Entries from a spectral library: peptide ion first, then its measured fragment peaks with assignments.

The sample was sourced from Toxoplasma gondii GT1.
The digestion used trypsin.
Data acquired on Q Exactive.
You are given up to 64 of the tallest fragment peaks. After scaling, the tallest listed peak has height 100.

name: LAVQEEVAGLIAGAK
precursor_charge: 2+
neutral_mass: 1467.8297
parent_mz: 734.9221
m_z: [117.102,120.080,129.102,133.043,136.075,143.117,147.113,157.133,169.097,185.128,200.139,205.097,215.140,218.149,228.134,243.133,246.126,274.120,275.170,284.196,296.196,304.164,304.280,317.129,346.208,370.123,373.186,387.204,389.136,389.195,389.253,425.240,442.273,459.291,460.166,462.163,532.252,549.283,559.235,561.232,584.319,600.332,629.395,631.273,670.335,700.434,776.375,777.380,778.377,798.431,799.505,889.456,890.468,891.457,912.519,928.543,1003.552,1004.542,1051.532,1057.585,1164.578,1165.567,1168.621,1185.652]
ab: [14,54,23,16,12,12,21,27,12,78,12,28,16,12,37,14,18,22,30,21,10,17,34,15,36,10,13,26,10,10,10,20,19,26,20,12,12,11,13,11,34,19,56,11,10,80,55,82,90,19,41,19,19,23,13,56,10,19,12,100,27,14,29,31]
assignment: [null,null,"y1-H2O",null,null,null,"y1","a2",null,"b2","y2-H2O",null,null,"y2","internal VQ",null,null,null,"y3","b3",null,null,null,null,"y4",null,null,null,null,null,null,null,null,"y5",null,null,null,null,null,null,"y12-H2O++",null,"y7",null,"b6","y8",null,null,null,null,"y9",null,null,null,null,"y10",null,null,null,"y11",null,null,"y12-NH3","y12"]
Match confidence: 0.99

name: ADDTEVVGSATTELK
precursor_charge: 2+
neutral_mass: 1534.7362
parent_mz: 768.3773
m_z: [129.102,141.066,147.113,159.076,187.071,199.072,199.108,203.102,210.014,210.038,213.087,217.082,231.098,260.196,272.069,302.099,304.280,314.098,328.113,330.165,332.109,346.124,367.122,371.230,385.133,389.238,401.112,401.165,403.143,443.140,445.194,461.150,463.224,490.287,496.165,511.210,514.176,529.223,532.187,542.211,547.235,576.309,586.235,591.335,613.247,631.256,662.371,689.395,749.409,750.395,760.425,788.407,806.426,861.476,905.493,932.513,1004.564,1046.550,1117.586,1133.607,1134.590,1231.537,1234.635,1246.653]
ab: [7,4,5,5,9,7,15,4,19,8,5,7,11,10,6,12,9,6,10,9,6,12,5,6,16,5,7,4,12,7,7,5,12,11,6,6,18,4,19,4,4,8,5,9,15,15,12,6,15,5,7,5,100,12,83,7,44,10,5,14,6,4,5,4]
assignment: ["y1-H2O",null,"y1","a2","b2","internal DT-H2O",null,"internal TT",null,null,"internal TE-H2O","internal DT","internal TE","y2",null,"b3",null,"internal DDT-H2O","internal DTE-H2O","internal TEV","internal DDT","internal DTE",null,"y3-H2O","b4-H2O","y3",null,null,"b4",null,"internal DTEV","internal DDTE",null,"y4",null,null,"b5-H2O",null,"b5",null,null,null,null,"y5","b6-H2O","b6","y6",null,"y7",null,null,"y8-H2O","y8",null,"y9",null,"y10",null,null,"y11",null,null,null,null]
Match confidence: 0.99